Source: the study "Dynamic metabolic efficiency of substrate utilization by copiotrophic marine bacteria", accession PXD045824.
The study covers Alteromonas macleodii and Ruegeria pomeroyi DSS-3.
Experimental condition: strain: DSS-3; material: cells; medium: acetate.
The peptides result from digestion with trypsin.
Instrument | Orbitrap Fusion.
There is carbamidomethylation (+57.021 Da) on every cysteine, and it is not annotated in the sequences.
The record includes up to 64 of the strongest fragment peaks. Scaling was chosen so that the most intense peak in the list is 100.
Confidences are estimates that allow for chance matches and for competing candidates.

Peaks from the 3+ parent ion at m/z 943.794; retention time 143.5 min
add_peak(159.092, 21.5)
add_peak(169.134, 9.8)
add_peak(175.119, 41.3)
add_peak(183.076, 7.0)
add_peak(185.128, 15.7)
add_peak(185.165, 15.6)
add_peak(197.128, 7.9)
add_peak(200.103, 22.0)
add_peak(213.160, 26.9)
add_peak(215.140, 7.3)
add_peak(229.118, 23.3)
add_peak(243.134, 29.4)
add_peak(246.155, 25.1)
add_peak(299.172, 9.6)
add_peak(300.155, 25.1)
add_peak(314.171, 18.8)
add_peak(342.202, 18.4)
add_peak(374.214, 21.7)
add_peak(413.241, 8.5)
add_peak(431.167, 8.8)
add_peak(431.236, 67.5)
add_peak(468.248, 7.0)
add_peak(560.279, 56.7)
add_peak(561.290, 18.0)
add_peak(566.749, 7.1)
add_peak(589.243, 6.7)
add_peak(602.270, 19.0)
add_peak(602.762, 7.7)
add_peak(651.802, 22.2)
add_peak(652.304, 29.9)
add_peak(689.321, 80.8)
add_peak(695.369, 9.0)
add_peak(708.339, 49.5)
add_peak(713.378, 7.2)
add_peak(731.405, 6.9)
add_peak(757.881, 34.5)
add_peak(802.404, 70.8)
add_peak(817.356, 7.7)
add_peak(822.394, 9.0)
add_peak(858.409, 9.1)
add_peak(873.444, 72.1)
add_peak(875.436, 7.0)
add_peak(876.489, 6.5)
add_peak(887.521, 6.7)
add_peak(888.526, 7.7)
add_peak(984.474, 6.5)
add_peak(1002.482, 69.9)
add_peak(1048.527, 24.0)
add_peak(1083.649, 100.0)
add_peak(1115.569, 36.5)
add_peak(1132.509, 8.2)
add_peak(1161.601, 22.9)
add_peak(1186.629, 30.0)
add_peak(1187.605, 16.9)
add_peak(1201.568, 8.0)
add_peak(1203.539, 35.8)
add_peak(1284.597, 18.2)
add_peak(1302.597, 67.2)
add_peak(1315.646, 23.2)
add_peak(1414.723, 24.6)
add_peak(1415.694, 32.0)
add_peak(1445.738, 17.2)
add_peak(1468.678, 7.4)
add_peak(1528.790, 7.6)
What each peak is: 175.119 -> y1 +R, 246.155 -> y2 +A, 374.214 -> y3 +Q, 431.236 -> y4 +G, 560.279 -> y5 +E, 689.321 -> y6 +E, 802.404 -> y7 +L, 873.444 -> y8 +A, 1002.482 -> y9 +E, 1115.569 -> y10 +L, 1315.646 -> y12 +EA, 1414.723 -> y13 +V, 243.134 -> b2 +IE, 300.155 -> b3 +G, 1203.539 -> b13, 1302.597 -> b14 +V, 1415.694 -> b15 +I, 984.474 -> y9-H2O, 468.248 -> b5-H2O, 1284.597 -> b14-H2O, 215.140 -> a2, 185.128 -> internal AL, 185.165 -> internal VI-CO, 200.103 -> internal QA, 213.160 -> internal VI, 229.118 -> internal VE, 314.171 -> internal EAL, 342.202 -> internal IVE, 413.241 -> internal IVEA
Hits: {"IEGSVSGGCVEGAVIVEALEALEEGQAR": "probable"}
Modifications: only the fixed ones
Chemical formula: C118H197N33O45S
Theoretical neutral mass: 2828.3862 Da
Matched intensity: 63%
From protein: XdhC/CoxI family protein (SPO2640, Q5LQ56)
Location: 53-80
Protein's organism: Ruegeria pomeroyi
Residues whose order the peaks leave open: I1-E2, S4-A13, E17-A18